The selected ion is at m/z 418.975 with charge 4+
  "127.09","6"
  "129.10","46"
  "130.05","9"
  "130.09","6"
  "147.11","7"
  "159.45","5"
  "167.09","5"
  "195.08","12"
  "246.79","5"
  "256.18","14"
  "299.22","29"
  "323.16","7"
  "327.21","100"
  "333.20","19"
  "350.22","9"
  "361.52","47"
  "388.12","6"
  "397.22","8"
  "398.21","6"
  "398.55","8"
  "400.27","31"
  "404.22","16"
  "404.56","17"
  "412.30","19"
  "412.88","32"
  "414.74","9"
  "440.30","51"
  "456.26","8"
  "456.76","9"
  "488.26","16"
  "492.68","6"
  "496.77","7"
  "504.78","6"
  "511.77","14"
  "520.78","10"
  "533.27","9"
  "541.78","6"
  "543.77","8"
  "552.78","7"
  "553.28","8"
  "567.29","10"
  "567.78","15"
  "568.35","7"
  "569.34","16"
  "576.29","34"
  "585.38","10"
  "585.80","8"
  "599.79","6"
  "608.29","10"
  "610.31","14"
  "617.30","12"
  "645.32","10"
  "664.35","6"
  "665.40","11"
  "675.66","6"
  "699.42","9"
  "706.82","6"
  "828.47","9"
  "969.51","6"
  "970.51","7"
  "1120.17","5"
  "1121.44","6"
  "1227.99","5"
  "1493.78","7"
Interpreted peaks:
mz,ion
129.10,y1-H2O
130.09,y1-NH3
147.11,y1
256.18,b2
299.22,a3
327.21,b3
350.22,y5^2
397.22,int NK[+57.0215]P
400.27,y3
412.30,a4
414.74,y6^2
440.30,b4
456.26,y7-CH4SO^2
456.76,y7-CH4SO^2 isotope
488.26,y7^2
520.78,y8-CH4SO^2
543.77,y8-H2O^2
552.78,y8^2
553.28,y8^2 isotope
569.34,b5
585.38,y4
608.29,y9-H2O^2
617.30,y9^2
699.42,y5
828.47,y6
Top hit: RVALEEM[+15.9949]ENK[+57.0215]PRK
P(correct): 90%
Modifications: oxidation on M7 and carbamidomethylation on K10 | Share of listed intensity explained: 52% | Bonds covered: 10 of 12 | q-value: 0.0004 | Measured neutral mass: 1671.871 Da

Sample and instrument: The proteins underwent trypsin digestion. Which instrument and fragmentation? Orbitrap Exploris 480 and HCD.